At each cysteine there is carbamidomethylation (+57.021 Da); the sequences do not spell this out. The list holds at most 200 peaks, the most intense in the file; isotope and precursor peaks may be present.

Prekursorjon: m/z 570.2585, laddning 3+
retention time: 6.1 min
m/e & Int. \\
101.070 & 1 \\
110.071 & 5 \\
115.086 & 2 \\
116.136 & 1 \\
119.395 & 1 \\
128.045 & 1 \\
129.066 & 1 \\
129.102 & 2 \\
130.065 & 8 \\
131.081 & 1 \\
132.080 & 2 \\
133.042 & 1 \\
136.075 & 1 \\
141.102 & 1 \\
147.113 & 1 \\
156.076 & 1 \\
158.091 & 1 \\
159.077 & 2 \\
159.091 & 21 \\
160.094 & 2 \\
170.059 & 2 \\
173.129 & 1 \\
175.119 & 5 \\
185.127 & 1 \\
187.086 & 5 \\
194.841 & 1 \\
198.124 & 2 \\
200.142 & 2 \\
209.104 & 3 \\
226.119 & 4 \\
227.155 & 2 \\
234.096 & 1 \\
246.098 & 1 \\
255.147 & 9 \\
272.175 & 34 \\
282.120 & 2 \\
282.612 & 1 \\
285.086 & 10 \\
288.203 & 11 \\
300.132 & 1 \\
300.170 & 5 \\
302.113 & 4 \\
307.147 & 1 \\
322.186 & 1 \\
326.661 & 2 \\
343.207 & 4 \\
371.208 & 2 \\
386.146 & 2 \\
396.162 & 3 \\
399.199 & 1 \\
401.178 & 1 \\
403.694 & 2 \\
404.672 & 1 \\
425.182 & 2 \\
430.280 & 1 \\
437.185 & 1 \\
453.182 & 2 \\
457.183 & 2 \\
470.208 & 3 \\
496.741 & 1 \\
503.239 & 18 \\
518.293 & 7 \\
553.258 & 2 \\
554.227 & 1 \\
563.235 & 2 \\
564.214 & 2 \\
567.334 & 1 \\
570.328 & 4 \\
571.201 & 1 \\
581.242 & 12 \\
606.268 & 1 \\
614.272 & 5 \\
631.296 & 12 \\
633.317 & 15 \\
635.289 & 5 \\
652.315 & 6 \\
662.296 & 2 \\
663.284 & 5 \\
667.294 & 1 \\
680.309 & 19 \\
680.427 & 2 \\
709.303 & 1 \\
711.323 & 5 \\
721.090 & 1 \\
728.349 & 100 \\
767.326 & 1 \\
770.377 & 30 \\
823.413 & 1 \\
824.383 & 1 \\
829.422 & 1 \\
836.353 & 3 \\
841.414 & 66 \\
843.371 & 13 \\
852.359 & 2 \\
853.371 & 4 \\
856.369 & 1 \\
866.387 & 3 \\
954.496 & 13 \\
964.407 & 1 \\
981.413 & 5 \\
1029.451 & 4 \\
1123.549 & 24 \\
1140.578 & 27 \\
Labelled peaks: y6 at 728.349 | W immonium at 159.091 | b7 at 680.309 | y4 at 503.239 | y7 at 843.371 | y5 at 631.296 | b6 at 581.242 | y2-17 at 255.147 | a7 at 652.315 | y1 at 175.119 | y5-17 at 614.272 | b7-17 at 663.284 | H immonium at 110.071 | y6-17 at 711.323 | b9 at 981.413 | internal-WD at 302.113 | internal-PQ at 226.119 | y3 at 343.207 | y8 at 1029.451 | b8 at 866.387 | b4 at 396.162 | b3 at 282.120 | internal-PQCA at 457.183 | b6-17 at 564.214 | b7-18 at 662.296 | b6-18 at 563.235 | internal-PQ-28 at 198.124 | internal-PQC at 386.146 | b5 at 453.182 | W immonium isotope at 160.094 | b8-17(2+) at 425.182 | b6-17(2+) at 282.612 | internal-HNGQ at 437.185 | C(cam) immonium at 133.042 | y1-17 at 158.091 | internal-NGQV at 399.199 | internal-VWD at 401.178 | Q immonium at 101.070
Likeliest peptide: GSHNGQVWDPQCAPR
Probability correct: 99%
Other contenders: none
Mods: only the fixed ones | Backbone bonds with an ion: 11 of 14 | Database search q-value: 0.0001 | Order not shown by the fragments: G1-H3, A13-P14

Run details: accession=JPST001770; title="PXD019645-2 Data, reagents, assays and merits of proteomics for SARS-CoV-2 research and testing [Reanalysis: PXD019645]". Enzyme: trypsin. Instrument = Orbitrap Fusion Lumos.